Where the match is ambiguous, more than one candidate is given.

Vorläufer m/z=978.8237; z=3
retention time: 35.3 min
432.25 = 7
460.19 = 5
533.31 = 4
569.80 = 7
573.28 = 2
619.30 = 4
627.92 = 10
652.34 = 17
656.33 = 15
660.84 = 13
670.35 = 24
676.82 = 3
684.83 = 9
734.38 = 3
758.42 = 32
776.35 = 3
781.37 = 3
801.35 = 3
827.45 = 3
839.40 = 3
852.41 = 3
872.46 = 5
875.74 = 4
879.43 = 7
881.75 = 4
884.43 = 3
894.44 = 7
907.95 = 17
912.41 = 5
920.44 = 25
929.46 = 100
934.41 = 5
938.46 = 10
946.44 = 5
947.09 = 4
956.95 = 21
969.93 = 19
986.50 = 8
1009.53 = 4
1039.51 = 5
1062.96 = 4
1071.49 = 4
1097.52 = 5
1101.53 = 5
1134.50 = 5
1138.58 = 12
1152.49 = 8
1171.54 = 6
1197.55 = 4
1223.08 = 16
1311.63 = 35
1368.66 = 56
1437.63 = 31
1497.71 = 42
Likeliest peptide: PGSNSKVPEIEVTVEGPNNNNPQTSAVR - good, 90%
PTMs: none
Calculated monoisotopic mass: 2933.4479 Da
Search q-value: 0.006
Order not shown by the fragments: P1-V7, P8-I10, V12-V14, P17-N19, P22-Q23, S25-R28
Fragment annotation:
432.25 = 7 "y4"
460.19 = 5 "?"
533.31 = 4 "y5"
569.80 = 7 "b11^2"
573.28 = 2 "?"
619.30 = 4 "?"
627.92 = 10 "?"
652.34 = 17 "b7-H2O"
656.33 = 15 "y12^2"
660.84 = 13 "b13-H2O^2"
670.35 = 24 "b7"
676.82 = 3 "?"
684.83 = 9 "y13^2"
734.38 = 3 "?"
758.42 = 32 "y7"
776.35 = 3 "?"
781.37 = 3 "?"
801.35 = 3 "?"
827.45 = 3 "?"
839.40 = 3 "?"
852.41 = 3 "b17-NH3^2"
872.46 = 5 "y8"
875.74 = 4 "?"
879.43 = 7 "b9-NH3"
881.75 = 4 "?"
884.43 = 3 "?"
894.44 = 7 "?"
907.95 = 17 "?"
912.41 = 5 "?"
920.44 = 25 "?"
929.46 = 100 "?"
934.41 = 5 "?"
938.46 = 10 "?"
946.44 = 5 "?"
947.09 = 4 "?"
956.95 = 21 "?"
969.93 = 19 "?"
986.50 = 8 "y9"
1009.53 = 4 "b10"
1039.51 = 5 "?"
1062.96 = 4 "?"
1071.49 = 4 "?"
1097.52 = 5 "?"
1101.53 = 5 "?"
1134.50 = 5 "?"
1138.58 = 12 "b11"
1152.49 = 8 "?"
1171.54 = 6 "?"
1197.55 = 4 "y11-NH3"
1223.08 = 16 "?"
1311.63 = 35 "y12"
1368.66 = 56 "y13"
1437.63 = 31 "?"
1497.71 = 42 "y14"

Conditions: The sample material stems from Homo sapiens. Conditions of this sample: strain: P31/FUJ; material: acute myeloid leukaemia cell line cells; health: acute myeloid leukaemia; treatment: cytarabine; dose: 2 µM; time: 6 h; extract: phosphopeptide enrichment (TiO2). The protein sample was treated with trypsin for digestion. The mass spectrometer used for acquisition was Q Exactive.